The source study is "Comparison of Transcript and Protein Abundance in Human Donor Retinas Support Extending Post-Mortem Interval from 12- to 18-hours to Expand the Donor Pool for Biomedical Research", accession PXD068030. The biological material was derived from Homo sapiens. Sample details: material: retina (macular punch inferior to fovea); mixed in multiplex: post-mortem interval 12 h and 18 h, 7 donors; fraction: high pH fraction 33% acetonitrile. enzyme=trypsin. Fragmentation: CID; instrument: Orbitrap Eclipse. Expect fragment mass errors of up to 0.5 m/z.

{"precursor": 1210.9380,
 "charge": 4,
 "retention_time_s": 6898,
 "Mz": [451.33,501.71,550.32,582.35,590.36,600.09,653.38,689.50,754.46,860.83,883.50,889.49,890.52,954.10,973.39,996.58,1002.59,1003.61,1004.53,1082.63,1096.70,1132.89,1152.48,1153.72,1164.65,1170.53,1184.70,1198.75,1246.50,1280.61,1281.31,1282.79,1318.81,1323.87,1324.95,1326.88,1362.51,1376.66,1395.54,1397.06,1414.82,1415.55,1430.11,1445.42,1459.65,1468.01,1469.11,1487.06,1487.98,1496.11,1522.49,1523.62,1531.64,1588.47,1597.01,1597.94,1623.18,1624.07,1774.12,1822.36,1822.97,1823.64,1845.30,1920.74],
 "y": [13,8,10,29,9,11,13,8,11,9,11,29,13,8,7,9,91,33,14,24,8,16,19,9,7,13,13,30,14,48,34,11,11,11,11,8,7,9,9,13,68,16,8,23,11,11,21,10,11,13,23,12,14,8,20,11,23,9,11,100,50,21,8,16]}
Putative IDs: {"[TMTpro]-AVDVAELPVPPGFPPIQGLEATK[TMTpro]PTQQSLVGVLETAMK[TMTpro]": "probable"}
Modified residues: a TMTpro tag on the N-terminus, a TMTpro tag on K23 and a TMTpro tag on K38 | Error: -1.1 ppm | Explained intensity: 48% | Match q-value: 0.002 | Protein: Coiled-coil and C2 domain-containing protein 1A (CC2D1A, Q6P1N0) | Residues: 397-434 | Organism: Homo sapiens | Neutral mass: 4839.723 Da | Stretches of unproven order: A1-D3, A5-E6, P10-F13, P14-G18, L19-V30, G31-V32
Assignments:
1822.36 y29²⁺
1002.59 b7
1280.61 y31³⁺
1003.61 b7 13C
1198.75 b9
582.35 y2
889.49 b6
1082.63 y25³⁺ or b8-NH3
1623.18 y25²⁺
1597.01 b13
451.33 y1
653.38 y3
890.52 b6 13C
883.50 y5
600.09 b9²⁺
1597.94 b13 13C
754.46 y4
550.32 b8²⁺
996.58 y6
1376.66 y20²⁺
590.36 b3
689.50 b4
501.71 b7²⁺
1845.30 b30²⁺